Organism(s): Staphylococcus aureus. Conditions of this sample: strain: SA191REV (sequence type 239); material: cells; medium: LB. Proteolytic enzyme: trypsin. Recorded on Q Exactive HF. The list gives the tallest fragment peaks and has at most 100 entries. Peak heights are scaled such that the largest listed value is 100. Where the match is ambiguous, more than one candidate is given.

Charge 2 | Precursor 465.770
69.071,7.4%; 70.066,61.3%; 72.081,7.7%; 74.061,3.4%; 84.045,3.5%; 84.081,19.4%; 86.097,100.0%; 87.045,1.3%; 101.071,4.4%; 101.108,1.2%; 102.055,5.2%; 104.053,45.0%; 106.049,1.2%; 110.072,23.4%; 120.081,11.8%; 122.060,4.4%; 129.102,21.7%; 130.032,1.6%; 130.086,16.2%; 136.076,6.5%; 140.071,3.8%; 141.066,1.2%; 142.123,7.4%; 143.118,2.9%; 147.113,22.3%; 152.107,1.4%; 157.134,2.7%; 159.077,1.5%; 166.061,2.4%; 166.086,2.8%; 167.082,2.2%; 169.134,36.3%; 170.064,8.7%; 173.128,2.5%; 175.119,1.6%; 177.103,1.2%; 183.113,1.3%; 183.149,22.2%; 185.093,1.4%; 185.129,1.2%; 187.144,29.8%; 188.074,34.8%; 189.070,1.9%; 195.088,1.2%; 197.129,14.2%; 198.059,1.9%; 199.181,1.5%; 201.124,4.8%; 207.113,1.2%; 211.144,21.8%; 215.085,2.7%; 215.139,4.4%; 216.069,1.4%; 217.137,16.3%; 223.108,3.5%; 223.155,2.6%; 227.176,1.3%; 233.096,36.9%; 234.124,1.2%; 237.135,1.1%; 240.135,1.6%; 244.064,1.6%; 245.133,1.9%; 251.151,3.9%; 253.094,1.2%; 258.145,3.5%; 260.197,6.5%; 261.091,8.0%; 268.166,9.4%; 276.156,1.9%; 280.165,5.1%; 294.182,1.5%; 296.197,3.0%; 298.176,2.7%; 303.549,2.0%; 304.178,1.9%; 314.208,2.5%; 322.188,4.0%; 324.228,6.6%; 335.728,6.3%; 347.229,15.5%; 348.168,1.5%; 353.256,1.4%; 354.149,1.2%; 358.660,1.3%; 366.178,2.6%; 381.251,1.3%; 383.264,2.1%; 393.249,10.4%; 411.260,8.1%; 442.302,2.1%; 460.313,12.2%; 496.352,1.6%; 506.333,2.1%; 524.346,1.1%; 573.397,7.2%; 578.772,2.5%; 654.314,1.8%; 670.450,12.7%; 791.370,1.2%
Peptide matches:
  MEPLLSLK (very strong, 99%)
Modifications: none | Elemental formula: C42H75N9O12S | Theoretical neutral mass: 929.5256 Da | Bonds covered: 6 of 7 | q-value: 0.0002 | Source protein: Spermidine/putrescine import ATP-binding protein PotA (potA, Q99V03) | Residues: 1-8
Assignments: {"70.066": "immonium P", "84.045": "immonium E-H2O", "84.081": "immonium K-NH3", "86.097": "immonium L/I", "101.108": "immonium K", "102.055": "immonium E", "104.053": "immonium M", "129.102": "y1-H2O", "130.086": "y1-NH3", "147.113": "y1", "173.128": "LS-CO internal", "183.113": "LS-H2O internal", "183.149": "PL-CO internal", "199.181": "LL-CO internal", "201.124": "LS internal", "211.144": "PL internal", "227.176": "LL internal", "233.096": "a2", "260.197": "y2", "261.091": "b2", "296.197": "LLS-H2O internal", "314.208": "LLS internal", "324.228": "PLL internal", "335.728": "y6++", "347.229": "y3", "411.260": "PLLS internal", "442.302": "y4-H2O", "460.313": "y4", "524.346": "PLLSL internal", "573.397": "y5", "670.450": "y6"}